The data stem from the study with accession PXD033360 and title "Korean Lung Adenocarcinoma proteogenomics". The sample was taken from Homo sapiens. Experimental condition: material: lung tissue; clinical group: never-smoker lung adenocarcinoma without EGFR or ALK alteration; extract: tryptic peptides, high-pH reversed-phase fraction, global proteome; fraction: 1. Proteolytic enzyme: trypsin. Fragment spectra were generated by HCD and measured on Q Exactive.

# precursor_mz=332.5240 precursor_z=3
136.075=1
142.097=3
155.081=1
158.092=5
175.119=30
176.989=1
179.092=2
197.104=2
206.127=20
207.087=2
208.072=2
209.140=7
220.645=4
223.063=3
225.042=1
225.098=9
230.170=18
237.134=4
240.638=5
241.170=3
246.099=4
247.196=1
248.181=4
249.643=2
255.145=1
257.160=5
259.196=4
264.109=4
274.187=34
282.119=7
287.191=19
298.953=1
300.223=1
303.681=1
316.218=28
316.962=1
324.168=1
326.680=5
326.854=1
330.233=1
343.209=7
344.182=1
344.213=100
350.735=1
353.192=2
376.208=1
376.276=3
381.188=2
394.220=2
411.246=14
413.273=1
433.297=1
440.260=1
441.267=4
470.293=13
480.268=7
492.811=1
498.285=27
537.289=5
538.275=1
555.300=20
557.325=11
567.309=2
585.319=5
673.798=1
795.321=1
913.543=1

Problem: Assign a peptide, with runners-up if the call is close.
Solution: [TMT6plex]-GGPGSHVR 99%

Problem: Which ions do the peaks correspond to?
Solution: 344.213 (b2+) | 274.187 (y2+) | 175.119 (y1+) | 316.218 (a2+) | 498.285 (b4+) | 206.127 (y3++) | 555.300 (y5+) | 287.191 (b1+) | 230.170 (whole tag) | 411.246 (y3+) | 470.293 (a4+) | 557.325 (a5+) | 225.098 (internal SH) | 209.140 (internal HV-CO) | 282.119 (internal GSH) | 480.268 (y4-H2O+) | 257.160 (y2-NH3+) | 537.289 (y5-H2O+) | 585.319 (b5+) | 158.092 (y1-NH3+) | 240.638 (y4-H2O++) | 326.680 (y6++) | 441.267 (b3+) | 259.196 (a1+) | 237.134 (internal HV) | 264.109 (internal GSH-H2O) | 394.220 (y3-NH3+) | 567.309 (b5-H2O+) | 197.104 (internal SH-CO) | 249.643 (y4++) | 207.087 (internal SH-H2O) | 381.188 (internal GSHV) | 324.168 (internal SHV) | 155.081 (internal GP) | 538.275 (y5-NH3+) | 413.273 (a3+)